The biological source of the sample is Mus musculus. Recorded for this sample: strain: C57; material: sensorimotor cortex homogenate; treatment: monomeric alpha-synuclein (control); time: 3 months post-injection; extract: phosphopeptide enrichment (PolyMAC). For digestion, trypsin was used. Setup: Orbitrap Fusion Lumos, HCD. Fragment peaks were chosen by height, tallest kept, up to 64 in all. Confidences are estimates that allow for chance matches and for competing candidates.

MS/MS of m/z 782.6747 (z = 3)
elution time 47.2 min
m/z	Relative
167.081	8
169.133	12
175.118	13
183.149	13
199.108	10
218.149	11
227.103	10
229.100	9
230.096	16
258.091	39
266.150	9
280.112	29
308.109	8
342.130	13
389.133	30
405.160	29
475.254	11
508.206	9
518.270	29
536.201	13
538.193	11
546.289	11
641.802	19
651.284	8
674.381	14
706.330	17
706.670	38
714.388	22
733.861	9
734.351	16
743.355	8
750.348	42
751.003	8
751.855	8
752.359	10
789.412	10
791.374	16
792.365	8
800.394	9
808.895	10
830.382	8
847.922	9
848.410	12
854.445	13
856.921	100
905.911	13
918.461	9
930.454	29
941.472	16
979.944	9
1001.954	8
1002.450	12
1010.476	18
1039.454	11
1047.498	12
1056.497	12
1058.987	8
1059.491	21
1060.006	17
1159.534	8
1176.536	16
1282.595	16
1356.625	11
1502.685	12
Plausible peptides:
1. MPC[Carbamidomethyl]FPIES[Phospho]KEEEDKAEQAK, 0.99
Molecular formula: C96H153N24O38PS2 | Monoisotopic mass: 2344.9957 Da | Share of listed intensity explained: 38% | Cleavages seen: 11 of 18 | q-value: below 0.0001 | Stretches of unproven order: M1-P2, P5-K9, E16-Q17, A18-K19
Fragment annotation: y(2)+ (218.15); y(4)+ (475.25); y(5)+ (546.29); y(6)+ (674.38); y(7)+ (789.41); y(8)+ (918.46); y(9)+ (1047.50); y(10)+ (1176.54); y(15)++ (905.91); b(2)+ (229.10); b(3)+ (389.13); b(4)+ (536.20); y(13)-H3PO4+ (1502.69); y(13)-H3PO4++ (751.86); y(15)-H3PO4++ (856.92); y(16)-H3PO4++ (930.45); y(17)-H3PO4++ (1010.48); y(18)-H3PO4++ (1058.99); a(4)+ (508.21); PC[Carbamidomethyl]F internal (405.16); y(13)-H3PO4++ isotope (752.36)